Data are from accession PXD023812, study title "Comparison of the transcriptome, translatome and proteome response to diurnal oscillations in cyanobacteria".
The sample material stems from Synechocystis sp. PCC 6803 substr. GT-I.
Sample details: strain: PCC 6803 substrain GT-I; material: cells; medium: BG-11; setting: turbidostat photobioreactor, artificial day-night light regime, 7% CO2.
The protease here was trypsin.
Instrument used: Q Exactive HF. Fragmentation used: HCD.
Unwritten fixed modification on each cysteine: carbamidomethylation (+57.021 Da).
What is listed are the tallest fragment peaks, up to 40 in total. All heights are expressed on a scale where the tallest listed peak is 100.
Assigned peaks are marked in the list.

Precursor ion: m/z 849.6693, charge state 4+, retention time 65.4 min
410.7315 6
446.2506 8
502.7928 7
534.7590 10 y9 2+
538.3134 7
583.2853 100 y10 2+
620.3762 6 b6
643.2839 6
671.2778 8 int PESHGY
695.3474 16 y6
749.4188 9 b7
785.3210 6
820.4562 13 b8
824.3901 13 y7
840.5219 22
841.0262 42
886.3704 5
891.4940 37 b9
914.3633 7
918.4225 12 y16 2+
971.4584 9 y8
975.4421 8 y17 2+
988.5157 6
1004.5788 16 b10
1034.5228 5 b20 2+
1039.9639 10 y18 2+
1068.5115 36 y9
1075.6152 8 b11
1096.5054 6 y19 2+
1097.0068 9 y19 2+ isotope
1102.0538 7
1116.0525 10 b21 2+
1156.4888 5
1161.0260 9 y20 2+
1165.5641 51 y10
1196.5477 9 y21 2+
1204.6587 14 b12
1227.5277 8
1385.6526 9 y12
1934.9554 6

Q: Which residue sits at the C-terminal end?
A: Arginine (R)

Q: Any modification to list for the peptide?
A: Nope.

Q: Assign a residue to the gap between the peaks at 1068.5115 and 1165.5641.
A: The distance between the peaks is 97.0526, which fits the residue mass of proline (P), 97.0528.

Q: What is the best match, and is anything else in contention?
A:
#1 APQPIIEAAIAELENPESHGYPPFEGTQSFR 0.90
#2 PAQPIIEAAIAELENPESHGYPPFEGTQSFR 0.05
The order of two neighbouring residues is in doubt.

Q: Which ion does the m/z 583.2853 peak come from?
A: The peak at m/z 583.2853 is assigned to y10 2+, which represents the last 10 residues (PPFEGTQSFR), charge 2+.

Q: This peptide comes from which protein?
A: Aspartate aminotransferase (aspC, Q55679), residues 49 to 79.